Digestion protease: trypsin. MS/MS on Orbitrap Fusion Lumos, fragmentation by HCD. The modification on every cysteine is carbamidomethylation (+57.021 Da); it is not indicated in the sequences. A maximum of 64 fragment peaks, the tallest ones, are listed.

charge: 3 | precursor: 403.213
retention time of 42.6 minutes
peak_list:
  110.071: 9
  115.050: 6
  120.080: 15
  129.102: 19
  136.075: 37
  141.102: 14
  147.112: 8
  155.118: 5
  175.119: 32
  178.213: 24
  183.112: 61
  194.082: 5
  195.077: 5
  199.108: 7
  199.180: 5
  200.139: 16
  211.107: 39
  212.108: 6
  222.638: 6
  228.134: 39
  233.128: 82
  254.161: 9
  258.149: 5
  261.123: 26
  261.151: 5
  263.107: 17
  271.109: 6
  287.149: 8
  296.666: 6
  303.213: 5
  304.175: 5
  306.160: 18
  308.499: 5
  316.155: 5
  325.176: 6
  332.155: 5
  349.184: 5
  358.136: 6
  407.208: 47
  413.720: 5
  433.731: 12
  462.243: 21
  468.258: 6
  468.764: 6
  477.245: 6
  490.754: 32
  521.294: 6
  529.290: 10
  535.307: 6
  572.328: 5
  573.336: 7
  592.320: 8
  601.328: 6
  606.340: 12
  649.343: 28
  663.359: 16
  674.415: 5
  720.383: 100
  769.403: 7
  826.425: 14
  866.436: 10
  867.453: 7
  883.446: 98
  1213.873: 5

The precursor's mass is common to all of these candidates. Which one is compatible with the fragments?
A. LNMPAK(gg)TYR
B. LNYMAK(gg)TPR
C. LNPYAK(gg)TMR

C, which is LNPYAK(gg)TMR. The matched b and y ions number 4 for A, 3 for B and 9 for C.

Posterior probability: 0.99
Peak assignments: 175.119 = y1 +R, 306.160 = y2 +M, 407.208 = y3 +T, 649.343 = y4 +K(gg), 325.176 = y4 2+, 720.383 = y5 +A, 883.446 = y6 +Y, 490.754 = y7 2+ +P, 228.134 = b2 +LN, 211.107 = b2-NH3, 200.139 = a2, 233.128 = int PY-CO, 261.123 = int PY, 477.245 = int YAK(gg), 136.075 = Imm-Y, 212.108 = b2-NH3 isotope